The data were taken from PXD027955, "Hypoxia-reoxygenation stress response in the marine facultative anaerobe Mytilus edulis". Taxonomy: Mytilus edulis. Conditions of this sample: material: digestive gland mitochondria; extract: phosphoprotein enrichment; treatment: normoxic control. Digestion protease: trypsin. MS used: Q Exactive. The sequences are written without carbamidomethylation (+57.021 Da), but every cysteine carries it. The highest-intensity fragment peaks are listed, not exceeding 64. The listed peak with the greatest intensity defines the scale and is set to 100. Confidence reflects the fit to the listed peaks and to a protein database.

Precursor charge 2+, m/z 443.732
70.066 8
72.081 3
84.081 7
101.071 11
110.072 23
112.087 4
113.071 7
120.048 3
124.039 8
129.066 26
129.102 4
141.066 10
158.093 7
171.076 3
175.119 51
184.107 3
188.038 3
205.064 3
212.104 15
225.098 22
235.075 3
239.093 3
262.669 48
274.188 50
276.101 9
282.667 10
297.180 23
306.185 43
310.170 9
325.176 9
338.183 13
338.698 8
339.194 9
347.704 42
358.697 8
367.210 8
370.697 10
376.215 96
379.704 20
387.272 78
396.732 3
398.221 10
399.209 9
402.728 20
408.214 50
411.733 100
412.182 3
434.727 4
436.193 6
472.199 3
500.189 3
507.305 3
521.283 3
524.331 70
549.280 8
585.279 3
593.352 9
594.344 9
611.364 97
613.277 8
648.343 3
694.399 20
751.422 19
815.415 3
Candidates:
1) AGM(+15.99)SHIVR - very high, 99%
Modifications: oxidation on M3 | Formula: C36H63N13O11S | Calculated monoisotopic mass: 885.4491 Da | Matched intensity: 86% | Neutral mass: 885.449 Da
Peak identities:
70.066 8 ?
72.081 3 Imm-V
84.081 7 ?
101.071 11 a2+
110.072 23 Imm-H
112.087 4 Imm-R-NH3
113.071 7 ?
120.048 3 ?
124.039 8 ?
129.066 26 b2+
129.102 4 ?
141.066 10 ?
158.093 7 y1-NH3+
171.076 3 ?
175.119 51 y1+
184.107 3 ?
188.038 3 ?
205.064 3 int GM(+15.99)
212.104 15 b3-CH4SO+
225.098 22 int SH
235.075 3 int M(+15.99)S
239.093 3 ?
262.669 48 y4++
274.188 50 y2+
276.101 9 b3+
282.667 10 ?
297.180 23 y5-H2O++
306.185 43 y5++
310.170 9 ?
325.176 9 ?
338.183 13 int SHI
338.698 8 ?
339.194 9 ?
347.704 42 y6-CH4SO++
358.697 8 ?
367.210 8 ?
370.697 10 y6-H2O++
376.215 96 y7-CH4SO++
379.704 20 y6++
387.272 78 y3+
396.732 3 ?
398.221 10 ?
399.209 9 y7-H2O++
402.728 20 ?
408.214 50 y7++
411.733 100 precursor-CH4SO++
412.182 3 ?
434.727 4 precursor-H2O++
436.193 6 b5-CH4SO+
472.199 3 a5+
500.189 3 b5+
507.305 3 y4-NH3+
521.283 3 ?
524.331 70 y4+
549.280 8 b6-CH4SO+
585.279 3 a6+
593.352 9 y5-H2O+
594.344 9 ?
611.364 97 y5+
613.277 8 b6+
648.343 3 b7-CH4SO+
694.399 20 y6-CH4SO+
751.422 19 y7-CH4SO+
815.415 3 y7+